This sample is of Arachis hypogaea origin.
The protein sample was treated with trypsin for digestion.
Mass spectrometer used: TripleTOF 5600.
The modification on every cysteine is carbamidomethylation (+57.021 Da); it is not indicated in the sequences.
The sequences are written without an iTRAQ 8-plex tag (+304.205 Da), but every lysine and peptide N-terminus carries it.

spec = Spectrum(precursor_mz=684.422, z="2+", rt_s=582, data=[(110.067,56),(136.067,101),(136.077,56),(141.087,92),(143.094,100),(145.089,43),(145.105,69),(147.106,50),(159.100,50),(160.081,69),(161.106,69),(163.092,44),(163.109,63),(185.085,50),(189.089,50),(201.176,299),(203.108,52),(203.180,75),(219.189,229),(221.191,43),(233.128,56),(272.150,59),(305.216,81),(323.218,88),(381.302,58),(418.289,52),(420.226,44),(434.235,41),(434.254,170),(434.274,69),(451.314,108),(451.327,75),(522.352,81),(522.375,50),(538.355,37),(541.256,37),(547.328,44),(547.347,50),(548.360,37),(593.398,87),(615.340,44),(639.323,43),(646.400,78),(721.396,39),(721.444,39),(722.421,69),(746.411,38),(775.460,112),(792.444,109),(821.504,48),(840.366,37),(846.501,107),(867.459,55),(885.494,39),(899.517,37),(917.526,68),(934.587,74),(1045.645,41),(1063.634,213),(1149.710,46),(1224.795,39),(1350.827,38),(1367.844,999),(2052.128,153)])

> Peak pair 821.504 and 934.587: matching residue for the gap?
The match is leucine or isoleucine (L/I): gap 113.083, residue mass 113.084.

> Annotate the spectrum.
451.314 = y1 +K, 522.352 = y2 +A, 593.398 = y3 +A, 722.421 = y4 +E, 821.504 = y5 +V, 934.587 = y6 +I, 434.254 = b1 +E, 547.347 = b2 +I, 646.400 = b3 +V, 775.460 = b4 +E, 846.501 = b5 +A, 917.526 = b6 +A, 899.517 = b6-H2O, 1367.844 = prec

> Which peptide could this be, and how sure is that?
EIVEAAK (confident, 99%)

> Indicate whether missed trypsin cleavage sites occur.
No missed sites.

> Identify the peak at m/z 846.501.
The signal at m/z 846.501 is annotated b5: the first 5 residues (EIVEA), charge 1+.

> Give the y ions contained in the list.
y1, y2, y3, y4, y5 and y6.